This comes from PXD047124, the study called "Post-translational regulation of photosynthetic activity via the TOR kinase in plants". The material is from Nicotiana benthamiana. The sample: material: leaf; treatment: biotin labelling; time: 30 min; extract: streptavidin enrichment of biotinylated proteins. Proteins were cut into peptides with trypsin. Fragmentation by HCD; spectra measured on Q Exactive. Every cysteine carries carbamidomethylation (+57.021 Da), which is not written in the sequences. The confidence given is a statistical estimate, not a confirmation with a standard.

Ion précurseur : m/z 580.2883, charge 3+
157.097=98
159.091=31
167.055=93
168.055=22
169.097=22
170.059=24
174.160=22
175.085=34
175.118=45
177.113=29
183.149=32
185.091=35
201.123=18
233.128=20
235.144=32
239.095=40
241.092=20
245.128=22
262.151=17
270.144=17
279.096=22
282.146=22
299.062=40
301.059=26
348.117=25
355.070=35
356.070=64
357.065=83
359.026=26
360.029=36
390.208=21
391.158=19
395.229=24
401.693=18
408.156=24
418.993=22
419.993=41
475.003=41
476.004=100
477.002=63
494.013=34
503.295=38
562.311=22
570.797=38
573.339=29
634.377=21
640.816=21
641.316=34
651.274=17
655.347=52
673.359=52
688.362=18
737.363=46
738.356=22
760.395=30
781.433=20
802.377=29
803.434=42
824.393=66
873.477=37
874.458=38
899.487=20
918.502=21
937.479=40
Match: SPPLPYM[Oxidation]LSSM[Oxidation]LQSR
How sure: 99%
Alternatives: none
Modified residues: oxidation on M7 and oxidation on M11
Molecular formula: C75H123N19O24S2
Monoisotopic mass: 1737.8430 Da
Bonds covered: 11 of 14
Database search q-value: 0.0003
Residues the ladder does not order: S1-P2, P5-Y6, S10-M11
Fragment annotation: a2+ 157.097, y1+ 175.118, b2+ 185.091, y2-NH3+ 245.128, y2+ 262.151, b3+ 282.146, y3+ 390.208, b4+ 395.229, PYM[Oxidation] internal 408.156, y4+ 503.295, b6+ 655.347, y6-CH4SO+ 673.359, y6+ 737.363, y7-CH4SO+ 760.395, b7+ 802.377, y7+ 824.393, y8-CH4SO+ 873.477, y8+ 937.479